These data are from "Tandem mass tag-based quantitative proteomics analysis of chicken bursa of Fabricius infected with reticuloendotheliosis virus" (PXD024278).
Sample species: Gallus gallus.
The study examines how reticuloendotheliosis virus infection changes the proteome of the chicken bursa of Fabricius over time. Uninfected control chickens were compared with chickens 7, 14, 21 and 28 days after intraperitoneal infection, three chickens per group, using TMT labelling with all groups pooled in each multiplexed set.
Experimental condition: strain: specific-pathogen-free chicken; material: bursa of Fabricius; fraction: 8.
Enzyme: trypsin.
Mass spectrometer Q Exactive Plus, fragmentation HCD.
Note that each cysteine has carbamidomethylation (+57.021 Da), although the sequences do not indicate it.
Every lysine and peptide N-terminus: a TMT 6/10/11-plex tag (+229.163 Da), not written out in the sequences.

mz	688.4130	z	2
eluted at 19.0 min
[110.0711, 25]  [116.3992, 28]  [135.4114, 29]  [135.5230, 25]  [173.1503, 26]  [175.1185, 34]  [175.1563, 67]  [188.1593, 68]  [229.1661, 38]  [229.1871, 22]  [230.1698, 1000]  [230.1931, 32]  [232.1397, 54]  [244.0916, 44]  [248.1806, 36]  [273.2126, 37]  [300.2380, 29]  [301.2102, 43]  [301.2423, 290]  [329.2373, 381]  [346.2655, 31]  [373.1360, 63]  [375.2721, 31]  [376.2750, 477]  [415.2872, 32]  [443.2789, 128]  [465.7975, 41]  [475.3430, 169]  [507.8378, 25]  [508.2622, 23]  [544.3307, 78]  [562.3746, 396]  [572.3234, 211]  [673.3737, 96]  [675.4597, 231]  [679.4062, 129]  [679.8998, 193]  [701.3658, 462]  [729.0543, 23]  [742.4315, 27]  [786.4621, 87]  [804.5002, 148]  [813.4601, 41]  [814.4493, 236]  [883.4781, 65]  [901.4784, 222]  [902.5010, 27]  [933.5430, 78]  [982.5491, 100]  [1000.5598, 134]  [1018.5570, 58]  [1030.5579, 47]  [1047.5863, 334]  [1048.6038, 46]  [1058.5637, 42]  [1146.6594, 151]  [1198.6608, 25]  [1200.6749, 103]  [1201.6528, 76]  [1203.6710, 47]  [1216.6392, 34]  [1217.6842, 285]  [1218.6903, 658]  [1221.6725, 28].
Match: VNEEISVK
Chance of being right: 0.99
Formula: C55[13C]8H108N12[15N]2O19 | Calculated mass: 1374.8124 Da | Intensity explained: 67% | Backbone bonds with an ion: 7 of 7 | Organism: Gallus gallus | Order taken from the database: none
Matched peaks:
230.1698,cleaved tag
244.0916,internal-NE
301.2423,a1
329.2373,b1
373.1360,internal-NEE
376.2750,y1
415.2872,a2
443.2789,b2
475.3430,y2
544.3307,a3
562.3746,y3
572.3234,b3
673.3737,a4
675.4597,y4
679.4062,p-H2O 2+
679.8998,p-NH3 2+
701.3658,b4
804.5002,y5
814.4493,b5
883.4781,b6-H2O
901.4784,b6
933.5430,y6
1030.5579,y7-NH3
1047.5863,y7